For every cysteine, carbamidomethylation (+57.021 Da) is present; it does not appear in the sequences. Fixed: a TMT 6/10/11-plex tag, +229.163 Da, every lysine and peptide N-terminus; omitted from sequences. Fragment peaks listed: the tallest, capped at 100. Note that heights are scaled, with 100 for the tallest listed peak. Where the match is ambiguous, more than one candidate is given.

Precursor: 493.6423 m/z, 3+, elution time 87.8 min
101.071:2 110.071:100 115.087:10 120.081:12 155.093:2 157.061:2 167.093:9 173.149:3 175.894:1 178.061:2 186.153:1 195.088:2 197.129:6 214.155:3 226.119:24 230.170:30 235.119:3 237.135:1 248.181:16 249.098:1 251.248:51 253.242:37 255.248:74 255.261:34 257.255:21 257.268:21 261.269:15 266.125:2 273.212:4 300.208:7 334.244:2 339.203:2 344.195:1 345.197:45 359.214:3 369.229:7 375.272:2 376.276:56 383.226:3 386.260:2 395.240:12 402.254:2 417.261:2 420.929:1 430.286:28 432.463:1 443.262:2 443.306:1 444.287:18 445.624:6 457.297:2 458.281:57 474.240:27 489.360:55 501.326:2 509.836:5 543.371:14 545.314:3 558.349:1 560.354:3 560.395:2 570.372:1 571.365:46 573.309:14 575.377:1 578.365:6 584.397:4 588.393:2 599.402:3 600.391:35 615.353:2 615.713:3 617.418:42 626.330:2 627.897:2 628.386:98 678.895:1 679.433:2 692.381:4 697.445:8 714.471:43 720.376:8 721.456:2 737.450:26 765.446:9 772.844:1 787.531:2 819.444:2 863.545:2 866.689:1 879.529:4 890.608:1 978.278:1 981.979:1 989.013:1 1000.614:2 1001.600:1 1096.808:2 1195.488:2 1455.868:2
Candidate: DLLGHPQIK
Estimated confidence: 0.99
PTMs: only the fixed ones
Chemical formula: C62[13C]8H117N15[15N]2O17
Precursor error: +1.9 ppm
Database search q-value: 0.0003
Organism: Cyprinodon variegatus
Observed mass: 1477.905 Da
Residues the ladder does not order: none
Annotated peaks: 376.276: y1, 489.360: y2, 617.418: y3, 714.471: y4, 345.197: b1, 458.281: b2, 571.365: b3, 628.386: b4, 765.446: b5, 383.226: b5²⁺, 600.391: y3-NH3, 697.445: y4-NH3, 430.286: a2, 543.371: a3, 737.450: a5, 167.093: internal-GH-CO, 195.088: internal-GH, 226.119: internal-PQ, 235.119: internal-HP, 339.203: internal-PQI, 101.071: imm Q, 110.071: imm H, 230.170: cleaved tag

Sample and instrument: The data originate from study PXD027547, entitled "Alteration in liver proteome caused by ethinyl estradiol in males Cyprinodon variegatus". In terms of species, the sample is from Cyprinodon variegatus. Cleaved with trypsin. Recorded on LTQ Orbitrap Elite.